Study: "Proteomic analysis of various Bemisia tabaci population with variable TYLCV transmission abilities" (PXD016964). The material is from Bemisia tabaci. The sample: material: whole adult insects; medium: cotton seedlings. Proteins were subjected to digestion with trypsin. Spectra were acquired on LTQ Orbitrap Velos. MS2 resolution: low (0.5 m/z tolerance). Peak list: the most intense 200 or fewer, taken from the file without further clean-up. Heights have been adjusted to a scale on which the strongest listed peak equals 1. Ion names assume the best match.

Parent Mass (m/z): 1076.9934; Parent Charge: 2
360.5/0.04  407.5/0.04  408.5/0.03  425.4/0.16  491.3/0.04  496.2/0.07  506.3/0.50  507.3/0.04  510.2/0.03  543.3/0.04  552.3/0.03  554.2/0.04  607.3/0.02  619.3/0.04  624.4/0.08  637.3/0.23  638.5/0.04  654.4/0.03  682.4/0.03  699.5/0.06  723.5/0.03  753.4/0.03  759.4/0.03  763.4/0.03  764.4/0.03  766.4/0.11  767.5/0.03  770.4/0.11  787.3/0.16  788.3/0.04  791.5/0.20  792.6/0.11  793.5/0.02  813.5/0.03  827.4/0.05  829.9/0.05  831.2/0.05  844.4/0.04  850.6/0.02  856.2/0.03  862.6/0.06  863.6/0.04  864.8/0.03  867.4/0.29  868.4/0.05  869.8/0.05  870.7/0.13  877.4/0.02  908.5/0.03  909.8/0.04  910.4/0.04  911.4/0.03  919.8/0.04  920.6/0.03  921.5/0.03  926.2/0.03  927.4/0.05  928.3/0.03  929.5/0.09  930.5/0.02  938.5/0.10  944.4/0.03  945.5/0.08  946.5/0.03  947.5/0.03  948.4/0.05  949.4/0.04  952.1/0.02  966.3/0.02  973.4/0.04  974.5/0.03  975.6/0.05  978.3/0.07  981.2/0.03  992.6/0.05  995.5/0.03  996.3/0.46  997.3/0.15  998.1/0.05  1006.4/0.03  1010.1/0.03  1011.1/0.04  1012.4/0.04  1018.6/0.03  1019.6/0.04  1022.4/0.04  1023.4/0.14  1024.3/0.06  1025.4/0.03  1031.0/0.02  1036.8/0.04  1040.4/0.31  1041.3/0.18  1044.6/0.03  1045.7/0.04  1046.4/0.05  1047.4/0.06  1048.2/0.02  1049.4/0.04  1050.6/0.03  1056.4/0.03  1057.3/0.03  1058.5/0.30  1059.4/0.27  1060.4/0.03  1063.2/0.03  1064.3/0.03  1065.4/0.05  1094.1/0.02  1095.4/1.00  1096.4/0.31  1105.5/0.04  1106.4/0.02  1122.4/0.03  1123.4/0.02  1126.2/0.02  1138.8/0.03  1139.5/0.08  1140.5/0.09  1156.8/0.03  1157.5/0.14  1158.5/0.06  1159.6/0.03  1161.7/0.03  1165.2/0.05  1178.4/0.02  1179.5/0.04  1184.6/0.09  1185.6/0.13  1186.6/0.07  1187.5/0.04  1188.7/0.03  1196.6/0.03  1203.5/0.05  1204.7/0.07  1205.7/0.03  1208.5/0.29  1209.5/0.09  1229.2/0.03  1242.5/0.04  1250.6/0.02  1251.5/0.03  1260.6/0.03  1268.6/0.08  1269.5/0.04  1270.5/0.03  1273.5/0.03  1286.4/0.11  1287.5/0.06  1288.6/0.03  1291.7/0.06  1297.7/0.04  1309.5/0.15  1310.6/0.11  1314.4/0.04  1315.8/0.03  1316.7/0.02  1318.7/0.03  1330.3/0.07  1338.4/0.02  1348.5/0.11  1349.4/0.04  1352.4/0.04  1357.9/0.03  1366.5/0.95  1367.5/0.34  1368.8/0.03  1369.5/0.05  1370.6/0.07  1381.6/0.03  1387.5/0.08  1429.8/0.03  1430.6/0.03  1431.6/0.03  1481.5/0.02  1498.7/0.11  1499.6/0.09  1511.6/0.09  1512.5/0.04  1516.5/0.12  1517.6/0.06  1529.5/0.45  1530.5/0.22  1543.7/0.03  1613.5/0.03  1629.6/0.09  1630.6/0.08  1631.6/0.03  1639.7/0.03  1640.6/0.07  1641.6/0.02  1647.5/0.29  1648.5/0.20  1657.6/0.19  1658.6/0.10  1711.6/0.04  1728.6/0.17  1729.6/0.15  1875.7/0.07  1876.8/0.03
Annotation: 496.2 (b_4), 506.3 (y_4), 507.3 (y_4+i), 637.3 (y_5), 638.5 (y_5+i), 766.4 (y_6), 767.5 (y_6+i), 770.4 (b_6-NH3), 787.3 (b_6), 788.3 (b_6+i), 844.4 (b_7), 867.4 (y_7), 868.4 (y_7+i), 927.4 (b_8-H2O), 929.5 (y_16-H2O^2), 938.5 (y_16^2), 945.5 (b_8), 946.5 (b_8+i), 996.3 (y_8), 997.3 (y_8+i), 1040.4 (b_9-H2O), 1058.5 (b_9), 1095.4 (y_9), 1096.4 (y_9+i), 1139.5 (b_10-H2O), 1140.5 (b_10-NH3), 1157.5 (b_10), 1158.5 (b_10+i), 1208.5 (y_10), 1209.5 (y_10+i), 1268.6 (b_11-H2O), 1286.4 (b_11), 1287.5 (b_11+i), 1309.5 (y_11), 1310.6 (y_11+i), 1348.5 (y_12-H2O), 1366.5 (y_12), 1367.5 (y_12+i), 1369.5 (b_12-H2O), 1370.6 (b_12-NH3), 1387.5 (b_12), 1498.7 (b_13-H2O), 1511.6 (y_13-H2O), 1516.5 (b_13), 1517.6 (b_13+i), 1529.5 (y_13), 1530.5 (y_13+i), 1629.6 (b_14-H2O), 1639.7 (y_14-H2O), 1647.5 (b_14), 1648.5 (b_14+i), 1657.6 (y_14), 1658.6 (y_14+i), 1728.6 (y_15), 1729.6 (y_15+i), 1875.7 (y_16), 1876.8 (y_16+i)
Top hit: NYFAQYGTIVETEMPFDK - confident, 99%
PTMs: none
Molecular formula: C99H141N21O31S
Explained intensity: 61%
Organism: Bemisia tabaci
Neutral mass: 2151.972 Da
Order not fixed by the main ion series: N1-Y2, P15-K18